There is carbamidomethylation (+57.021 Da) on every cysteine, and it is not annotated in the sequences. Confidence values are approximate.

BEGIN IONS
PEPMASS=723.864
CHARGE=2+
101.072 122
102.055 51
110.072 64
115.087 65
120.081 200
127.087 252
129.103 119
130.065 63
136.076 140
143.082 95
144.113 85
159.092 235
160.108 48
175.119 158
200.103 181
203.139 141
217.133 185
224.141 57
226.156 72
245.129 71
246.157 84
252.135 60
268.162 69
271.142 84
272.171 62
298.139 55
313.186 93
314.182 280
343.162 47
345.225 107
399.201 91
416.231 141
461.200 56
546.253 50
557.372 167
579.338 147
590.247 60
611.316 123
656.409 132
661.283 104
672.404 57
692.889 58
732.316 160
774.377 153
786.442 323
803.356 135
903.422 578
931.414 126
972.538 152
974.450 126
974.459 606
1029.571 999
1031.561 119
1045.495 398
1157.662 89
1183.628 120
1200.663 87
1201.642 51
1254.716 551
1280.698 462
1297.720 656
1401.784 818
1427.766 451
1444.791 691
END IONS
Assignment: AAK[Carbamyl]PAEYEAAAQIA (0.75) / [Carbamyl]-AAKPAEYEAAAQIA (0.15)
Measured neutral mass: 1445.713 Da
Peaks accounted for (best match): imm Q 101.072; imm E 102.055; a2 115.087; imm Y 136.076; b2 143.082; y2 203.139; int AAQ 271.142; int PAE 298.139; y3-18 313.186; b3 314.182; int EAAA 343.162; int PAEY 461.200; int PAEYE 590.247; b6 611.316; int PAEYEA 661.283; b7 774.377; b8 903.422; b9 974.459; b10 1045.495

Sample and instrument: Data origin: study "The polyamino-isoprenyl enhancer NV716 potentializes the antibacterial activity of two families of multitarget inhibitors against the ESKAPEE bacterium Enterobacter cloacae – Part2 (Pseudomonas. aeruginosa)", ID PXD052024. Sample from Pseudomonas aeruginosa BWHPSA046. Experimental condition: strain: PAO1; material: total cell lysate; extract: streptavidin enrichment of desthiobiotin-clicked proteins. The proteins underwent trypsin digestion. These spectra were measured on Q Exactive Plus. These are deconvoluted peaks, so an ion of higher charge, the precursor included, can appear at its 1+ m/z.